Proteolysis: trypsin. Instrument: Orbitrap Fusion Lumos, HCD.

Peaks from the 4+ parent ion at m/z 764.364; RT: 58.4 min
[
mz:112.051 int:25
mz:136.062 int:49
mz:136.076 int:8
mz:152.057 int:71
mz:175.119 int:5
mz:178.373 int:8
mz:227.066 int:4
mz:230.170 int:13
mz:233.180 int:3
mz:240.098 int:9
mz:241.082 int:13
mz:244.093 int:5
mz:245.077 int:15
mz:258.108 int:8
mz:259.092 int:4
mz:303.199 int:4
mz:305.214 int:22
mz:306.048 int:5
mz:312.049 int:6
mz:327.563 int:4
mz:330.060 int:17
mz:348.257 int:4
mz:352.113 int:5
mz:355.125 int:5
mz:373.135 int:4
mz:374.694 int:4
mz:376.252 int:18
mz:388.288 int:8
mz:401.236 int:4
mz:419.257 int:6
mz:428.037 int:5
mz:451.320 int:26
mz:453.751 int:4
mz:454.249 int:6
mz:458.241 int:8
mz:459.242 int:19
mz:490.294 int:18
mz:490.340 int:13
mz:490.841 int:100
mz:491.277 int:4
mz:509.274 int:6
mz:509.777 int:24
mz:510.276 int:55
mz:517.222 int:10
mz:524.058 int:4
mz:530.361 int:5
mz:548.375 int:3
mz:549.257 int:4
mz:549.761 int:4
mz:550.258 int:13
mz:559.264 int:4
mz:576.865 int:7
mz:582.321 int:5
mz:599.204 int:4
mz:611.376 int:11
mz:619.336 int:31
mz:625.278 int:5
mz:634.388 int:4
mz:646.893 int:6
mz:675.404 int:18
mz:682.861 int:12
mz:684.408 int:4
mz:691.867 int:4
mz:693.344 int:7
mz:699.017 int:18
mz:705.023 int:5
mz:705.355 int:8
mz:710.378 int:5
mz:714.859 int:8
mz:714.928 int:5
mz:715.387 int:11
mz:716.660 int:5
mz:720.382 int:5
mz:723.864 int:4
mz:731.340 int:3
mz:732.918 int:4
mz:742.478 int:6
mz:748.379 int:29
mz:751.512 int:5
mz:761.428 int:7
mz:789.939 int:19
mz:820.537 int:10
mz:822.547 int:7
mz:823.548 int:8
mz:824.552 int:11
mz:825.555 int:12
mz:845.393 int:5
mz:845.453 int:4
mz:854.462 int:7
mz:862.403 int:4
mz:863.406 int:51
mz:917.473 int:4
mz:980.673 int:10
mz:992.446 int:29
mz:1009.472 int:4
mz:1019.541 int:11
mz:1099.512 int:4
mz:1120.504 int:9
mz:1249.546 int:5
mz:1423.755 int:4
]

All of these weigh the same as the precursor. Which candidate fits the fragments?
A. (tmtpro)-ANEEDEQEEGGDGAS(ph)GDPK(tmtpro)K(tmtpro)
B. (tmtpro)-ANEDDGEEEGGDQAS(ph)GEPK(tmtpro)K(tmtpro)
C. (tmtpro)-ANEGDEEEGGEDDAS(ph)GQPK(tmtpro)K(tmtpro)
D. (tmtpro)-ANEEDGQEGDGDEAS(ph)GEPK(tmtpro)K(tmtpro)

The answer is A. b and y ions with a match: 13 for A, 7 for B, 7 for C and 10 for D.

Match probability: 99%
Explained peaks: 451.320 -> y1, 980.673 -> y3, 490.841 -> y3++, 327.563 -> y3+++, 576.865 -> y5++, 376.252 -> b1, 490.294 -> b2, 619.336 -> b3, 748.379 -> b4, 863.406 -> b5, 992.446 -> b6, 1120.504 -> b7, 1249.546 -> b8, 611.376 -> y6-H3PO4++, 646.893 -> y7-H3PO4++, 675.404 -> y8-H3PO4++, 715.387 -> y8-H2O++, 732.918 -> y9-H3PO4++, 761.428 -> y10-H3PO4++, 789.939 -> y11-H3PO4++, 854.462 -> y12-H3PO4++, 845.393 -> b5-H2O, 348.257 -> a1, 720.382 -> a4, 244.093 -> int(EGG), 355.125 -> int(NEE-H2O), 373.135 -> int(NEE), 305.214 -> whole tag